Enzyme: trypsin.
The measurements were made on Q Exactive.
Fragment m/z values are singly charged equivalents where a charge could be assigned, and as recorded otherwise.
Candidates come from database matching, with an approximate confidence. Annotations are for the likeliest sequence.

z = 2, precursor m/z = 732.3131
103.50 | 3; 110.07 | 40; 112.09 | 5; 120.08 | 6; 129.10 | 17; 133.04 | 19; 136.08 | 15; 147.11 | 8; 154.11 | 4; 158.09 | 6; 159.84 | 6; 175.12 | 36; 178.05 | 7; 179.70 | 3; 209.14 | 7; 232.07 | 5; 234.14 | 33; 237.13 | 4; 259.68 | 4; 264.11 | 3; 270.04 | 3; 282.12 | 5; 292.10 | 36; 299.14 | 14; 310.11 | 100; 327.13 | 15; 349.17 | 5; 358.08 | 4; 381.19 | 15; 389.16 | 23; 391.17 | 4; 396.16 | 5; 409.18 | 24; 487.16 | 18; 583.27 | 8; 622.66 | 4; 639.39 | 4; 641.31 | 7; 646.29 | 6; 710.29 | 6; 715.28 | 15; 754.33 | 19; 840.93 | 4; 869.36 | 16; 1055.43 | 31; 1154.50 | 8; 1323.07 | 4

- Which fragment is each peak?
  y(1) +K: 147.11
y(2) +S: 234.14
y(3) +D: 349.17
y(5) +SF: 583.27
y(7) +GN: 754.33
y(8) +D: 869.36
y(9) +W: 1055.43
y(10) +V: 1154.50
y(11)²⁺ +H: 646.29
b(3) +GDH: 310.11
b(4) +V: 409.18
b(6) +WD: 710.29
y(1)-H2O: 129.10
b(3)-H2O: 292.10
b(4)-H2O: 391.17
a(3): 282.12
a(4): 381.19
int HV-CO: 209.14
int HV: 237.13
immonium H: 110.07
immonium F: 120.08

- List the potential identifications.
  {"GDHVWDGNSFDSK": 0.99}

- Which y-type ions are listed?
  y1, y2, y3, y5, y7, y8, y9, y10 and y11.

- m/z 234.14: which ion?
  The peak at m/z 234.14 belongs to y(2), i.e. the last 2 residues (SK), charge 1+.

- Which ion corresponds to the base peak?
  The m/z 310.11 peak is b(3), meaning the first 3 residues (GDH), charge 1+.

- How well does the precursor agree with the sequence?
  The expected m/z is 732.3129, making the error +0.2 ppm.